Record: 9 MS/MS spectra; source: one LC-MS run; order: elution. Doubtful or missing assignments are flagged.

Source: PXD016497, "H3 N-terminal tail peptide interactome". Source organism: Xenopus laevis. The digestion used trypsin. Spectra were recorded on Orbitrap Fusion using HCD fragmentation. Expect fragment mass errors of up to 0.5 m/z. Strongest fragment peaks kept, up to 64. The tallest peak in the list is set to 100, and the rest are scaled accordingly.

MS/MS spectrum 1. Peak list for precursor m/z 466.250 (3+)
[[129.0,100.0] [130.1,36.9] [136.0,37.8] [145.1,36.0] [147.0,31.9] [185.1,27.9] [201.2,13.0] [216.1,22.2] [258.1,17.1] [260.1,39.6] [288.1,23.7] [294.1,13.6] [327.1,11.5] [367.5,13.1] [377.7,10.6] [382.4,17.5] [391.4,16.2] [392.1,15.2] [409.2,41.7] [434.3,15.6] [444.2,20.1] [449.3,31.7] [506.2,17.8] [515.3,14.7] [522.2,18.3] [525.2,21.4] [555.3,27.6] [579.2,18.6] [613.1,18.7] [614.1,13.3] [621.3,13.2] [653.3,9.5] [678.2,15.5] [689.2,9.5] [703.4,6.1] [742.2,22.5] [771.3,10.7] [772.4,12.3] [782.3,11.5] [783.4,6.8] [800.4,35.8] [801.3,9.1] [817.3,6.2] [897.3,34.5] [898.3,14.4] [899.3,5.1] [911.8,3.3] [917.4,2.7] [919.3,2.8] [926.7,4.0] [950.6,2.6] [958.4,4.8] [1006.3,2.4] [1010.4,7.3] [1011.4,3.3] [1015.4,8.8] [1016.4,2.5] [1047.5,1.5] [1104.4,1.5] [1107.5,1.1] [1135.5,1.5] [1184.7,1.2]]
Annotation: 525.2 y4, 653.3 y5 +K, 327.1 y5++, 782.3 y6 +E, 392.1 y6++, 897.3 y7 +D, 449.3 y7++, 1010.4 y8 +I, 506.2 y8++, 555.3 y9++ +V, 288.1 b2 +TW, 260.1 a2, 783.4 y6 iso1, 898.3 y7 iso1, 1011.4 y8 iso1
Proposed peptides:
1. TWVIDEKNHVR, likely

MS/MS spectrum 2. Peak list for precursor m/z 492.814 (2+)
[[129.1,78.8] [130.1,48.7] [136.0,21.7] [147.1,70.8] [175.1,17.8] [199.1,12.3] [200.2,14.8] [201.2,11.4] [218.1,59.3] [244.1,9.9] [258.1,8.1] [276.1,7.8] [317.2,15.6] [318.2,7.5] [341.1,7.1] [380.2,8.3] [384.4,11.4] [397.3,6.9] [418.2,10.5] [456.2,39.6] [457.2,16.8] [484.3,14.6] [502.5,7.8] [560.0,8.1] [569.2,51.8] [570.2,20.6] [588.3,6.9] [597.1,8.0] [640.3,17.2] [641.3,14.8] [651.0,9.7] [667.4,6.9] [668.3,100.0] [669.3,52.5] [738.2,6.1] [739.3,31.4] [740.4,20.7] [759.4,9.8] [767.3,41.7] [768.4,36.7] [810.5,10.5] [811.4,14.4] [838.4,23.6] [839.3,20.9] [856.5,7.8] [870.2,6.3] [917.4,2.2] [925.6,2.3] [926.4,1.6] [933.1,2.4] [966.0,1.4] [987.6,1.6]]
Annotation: 147.1 y1 +K, 218.1 y2 +A, 317.2 y3 +V, 341.1 b3 +RAL, 456.2 b4 +D, 569.2 b5 +L, 668.3 b6 +V, 767.3 b7 +V, 384.4 b7++, 838.4 b8 +A, 811.4 y8-NH3, 276.1 b5-H2O++, 129.1 a1, 200.2 a2 or y2-H2O, 810.5 y8-H2O or a8, 457.2 b4 iso1, 570.2 b5 iso1, 669.3 b6 iso1
Proposed peptides:
1. RALDLVVAK, probable
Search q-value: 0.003; Stretches of unproven order: R1-L3

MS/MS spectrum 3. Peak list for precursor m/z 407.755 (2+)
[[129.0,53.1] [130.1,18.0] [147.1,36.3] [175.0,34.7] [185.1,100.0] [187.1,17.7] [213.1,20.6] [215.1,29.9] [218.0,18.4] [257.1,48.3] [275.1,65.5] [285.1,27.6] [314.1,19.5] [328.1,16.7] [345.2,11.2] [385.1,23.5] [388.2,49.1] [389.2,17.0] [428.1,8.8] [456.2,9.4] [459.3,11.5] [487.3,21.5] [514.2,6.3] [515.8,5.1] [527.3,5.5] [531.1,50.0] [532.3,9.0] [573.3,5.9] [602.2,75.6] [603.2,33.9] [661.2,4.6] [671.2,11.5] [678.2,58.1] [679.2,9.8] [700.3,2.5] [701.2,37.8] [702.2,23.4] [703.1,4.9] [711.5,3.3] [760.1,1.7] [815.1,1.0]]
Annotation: 147.1 y1 +K, 218.0 y2 +A, 275.1 y3 +G, 388.2 y4 +I, 487.3 y5 +V, 602.2 y6 +D, 701.2 y7 +V, 213.1 b2 +IV, 328.1 b3 +D, 129.0 y1-H2O, 257.1 y3-H2O, 185.1 a2, 389.2 y4 iso1, 603.2 y6 iso1
Proposed peptides:
1. IVDVIGAK, confident
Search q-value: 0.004; Stretches of unproven order: none

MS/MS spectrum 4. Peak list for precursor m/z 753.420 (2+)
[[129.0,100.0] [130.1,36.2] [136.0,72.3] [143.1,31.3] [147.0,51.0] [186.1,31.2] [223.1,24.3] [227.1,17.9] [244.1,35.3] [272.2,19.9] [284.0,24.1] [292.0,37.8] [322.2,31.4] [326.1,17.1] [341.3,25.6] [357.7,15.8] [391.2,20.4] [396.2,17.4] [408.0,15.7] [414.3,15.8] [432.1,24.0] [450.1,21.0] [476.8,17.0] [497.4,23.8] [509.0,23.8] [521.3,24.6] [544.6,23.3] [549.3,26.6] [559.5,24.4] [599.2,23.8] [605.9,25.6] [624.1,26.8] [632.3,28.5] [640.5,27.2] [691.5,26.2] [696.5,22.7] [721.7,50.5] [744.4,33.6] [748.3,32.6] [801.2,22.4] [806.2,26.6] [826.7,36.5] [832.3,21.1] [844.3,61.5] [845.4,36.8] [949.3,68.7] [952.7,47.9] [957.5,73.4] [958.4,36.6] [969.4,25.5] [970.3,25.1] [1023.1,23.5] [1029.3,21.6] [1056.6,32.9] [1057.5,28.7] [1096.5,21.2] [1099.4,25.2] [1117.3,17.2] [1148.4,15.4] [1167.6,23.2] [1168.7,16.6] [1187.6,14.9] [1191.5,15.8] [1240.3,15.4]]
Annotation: 147.0 y1 +K, 559.5 y6, 844.3 y9 +IDG, 957.5 y10 +I, 1056.6 y11 +V, 322.2 b3 +SAY, 450.1 b4 +Q, 549.3 b5 +V, 129.0 y1-H2O, 599.2 y7-NH3, 1167.6 y12-NH3, 432.1 b4-H2O, 521.3 a5, 744.4 p-H2O++, 136.0 imm(Y), 845.4 y9 iso1, 958.4 y10 iso1, 1168.7 y12-NH3 iso1
Proposed peptides:
1. SAYQVIIDGVKGGAK, likely

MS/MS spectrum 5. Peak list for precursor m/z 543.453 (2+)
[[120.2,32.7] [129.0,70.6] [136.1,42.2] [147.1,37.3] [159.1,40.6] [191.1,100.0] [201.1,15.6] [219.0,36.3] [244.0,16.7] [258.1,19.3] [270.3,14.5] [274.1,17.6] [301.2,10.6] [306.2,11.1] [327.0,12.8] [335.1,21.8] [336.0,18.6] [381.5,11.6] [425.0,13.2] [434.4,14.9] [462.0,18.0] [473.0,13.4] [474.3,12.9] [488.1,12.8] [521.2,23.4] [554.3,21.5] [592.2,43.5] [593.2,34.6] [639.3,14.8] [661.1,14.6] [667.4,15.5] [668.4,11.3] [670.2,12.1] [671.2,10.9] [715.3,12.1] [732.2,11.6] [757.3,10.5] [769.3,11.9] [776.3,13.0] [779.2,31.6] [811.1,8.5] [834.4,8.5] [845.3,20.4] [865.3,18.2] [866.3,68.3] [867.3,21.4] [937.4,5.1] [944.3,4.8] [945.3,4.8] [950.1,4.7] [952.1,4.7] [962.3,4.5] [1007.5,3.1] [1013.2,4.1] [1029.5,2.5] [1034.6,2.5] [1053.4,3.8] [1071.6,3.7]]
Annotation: no assignments
Proposed peptides: no reliable match

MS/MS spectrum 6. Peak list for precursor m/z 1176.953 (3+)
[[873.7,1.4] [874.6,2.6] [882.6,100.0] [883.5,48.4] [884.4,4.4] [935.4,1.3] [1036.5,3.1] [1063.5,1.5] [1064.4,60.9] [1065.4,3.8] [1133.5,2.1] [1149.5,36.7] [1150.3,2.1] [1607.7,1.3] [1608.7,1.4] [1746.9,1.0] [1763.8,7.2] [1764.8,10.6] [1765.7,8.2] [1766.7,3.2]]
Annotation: no assignments
Proposed peptides: not identified

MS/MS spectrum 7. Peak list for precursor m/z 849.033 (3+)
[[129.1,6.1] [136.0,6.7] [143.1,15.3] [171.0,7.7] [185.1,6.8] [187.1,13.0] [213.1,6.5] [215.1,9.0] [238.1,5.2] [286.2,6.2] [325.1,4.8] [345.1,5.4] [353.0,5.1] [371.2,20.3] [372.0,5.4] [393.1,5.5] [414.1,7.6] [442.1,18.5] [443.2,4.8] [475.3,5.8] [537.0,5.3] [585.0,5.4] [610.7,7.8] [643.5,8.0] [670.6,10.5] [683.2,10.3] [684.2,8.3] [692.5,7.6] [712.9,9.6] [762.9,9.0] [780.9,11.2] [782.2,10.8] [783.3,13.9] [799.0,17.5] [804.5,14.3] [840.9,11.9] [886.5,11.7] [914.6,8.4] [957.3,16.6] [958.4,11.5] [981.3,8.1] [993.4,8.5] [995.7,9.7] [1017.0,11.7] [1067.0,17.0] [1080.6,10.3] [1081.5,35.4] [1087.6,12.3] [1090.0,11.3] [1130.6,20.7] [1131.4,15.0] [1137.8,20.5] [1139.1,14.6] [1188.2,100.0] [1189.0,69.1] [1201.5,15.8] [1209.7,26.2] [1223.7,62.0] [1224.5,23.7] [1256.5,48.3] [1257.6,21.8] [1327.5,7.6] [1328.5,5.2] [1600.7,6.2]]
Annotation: no assignments
Proposed peptides: no confident match

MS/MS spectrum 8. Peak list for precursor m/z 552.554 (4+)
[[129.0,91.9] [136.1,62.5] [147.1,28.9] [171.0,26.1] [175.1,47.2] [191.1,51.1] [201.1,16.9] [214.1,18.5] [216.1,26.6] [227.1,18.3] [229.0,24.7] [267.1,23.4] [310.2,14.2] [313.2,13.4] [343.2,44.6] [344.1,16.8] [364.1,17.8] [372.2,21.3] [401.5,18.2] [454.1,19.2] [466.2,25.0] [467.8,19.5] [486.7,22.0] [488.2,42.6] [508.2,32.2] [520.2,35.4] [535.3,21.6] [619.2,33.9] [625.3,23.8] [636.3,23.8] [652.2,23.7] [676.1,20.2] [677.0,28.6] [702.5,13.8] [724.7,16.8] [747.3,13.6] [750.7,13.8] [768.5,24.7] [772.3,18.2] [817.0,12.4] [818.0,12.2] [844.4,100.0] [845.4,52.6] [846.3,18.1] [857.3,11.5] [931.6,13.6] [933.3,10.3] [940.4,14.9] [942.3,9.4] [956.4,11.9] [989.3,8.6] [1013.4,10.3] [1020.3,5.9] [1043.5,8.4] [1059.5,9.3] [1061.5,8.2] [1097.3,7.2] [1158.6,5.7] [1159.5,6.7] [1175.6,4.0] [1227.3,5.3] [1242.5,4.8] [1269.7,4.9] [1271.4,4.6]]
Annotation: 175.1 y1 +R, 520.2 y4 +PFT, 747.3 y6 +LN, 1059.5 y9 +SKP, 1158.6 y10 +V, 636.3 y11++ +I, 817.0 y14++ +EMT, 201.1 b2-H2O, 191.1 a2, 844.4 y7 or b15++
Proposed peptides:
1. AFLDKEMTIVSKPLNPFTR, probable
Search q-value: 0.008; Stretches of unproven order: A1-K5, E6-T8, S11-P13, L14-N15, P16-T18

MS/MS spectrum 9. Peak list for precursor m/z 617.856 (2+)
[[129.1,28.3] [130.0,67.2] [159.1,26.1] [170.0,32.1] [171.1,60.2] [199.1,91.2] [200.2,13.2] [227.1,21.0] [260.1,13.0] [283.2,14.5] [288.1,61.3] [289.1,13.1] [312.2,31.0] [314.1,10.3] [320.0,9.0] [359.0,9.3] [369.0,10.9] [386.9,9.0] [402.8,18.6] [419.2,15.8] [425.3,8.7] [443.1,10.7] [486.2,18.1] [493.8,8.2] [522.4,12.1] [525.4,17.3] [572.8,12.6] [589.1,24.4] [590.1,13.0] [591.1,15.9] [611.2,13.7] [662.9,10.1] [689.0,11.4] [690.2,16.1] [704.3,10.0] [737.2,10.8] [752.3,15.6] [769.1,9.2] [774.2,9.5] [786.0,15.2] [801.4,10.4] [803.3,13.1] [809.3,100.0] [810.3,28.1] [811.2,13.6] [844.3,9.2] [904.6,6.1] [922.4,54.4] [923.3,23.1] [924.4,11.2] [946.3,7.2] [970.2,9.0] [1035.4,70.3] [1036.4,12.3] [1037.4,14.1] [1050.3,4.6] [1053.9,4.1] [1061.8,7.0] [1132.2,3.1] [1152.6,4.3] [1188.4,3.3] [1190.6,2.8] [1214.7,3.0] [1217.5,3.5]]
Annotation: 288.1 y2 +IR, 589.1 y4 +WD, 752.3 y5 +Y, 809.3 y6 +G, 922.4 y7 +L, 1035.4 y8 +I, 199.1 b2 +VV, 312.2 b3 +I, 425.3 b4 +L, 946.3 b8, 904.6 y7-H2O, 171.1 a2, 159.1 imm(W), 810.3 y6 iso1, 923.3 y7 iso1, 1036.4 y8 iso1
Proposed peptides:
1. VVILGYWDIR picked at isotope +1, probable
Stretches of unproven order: W7-D8, I9-R10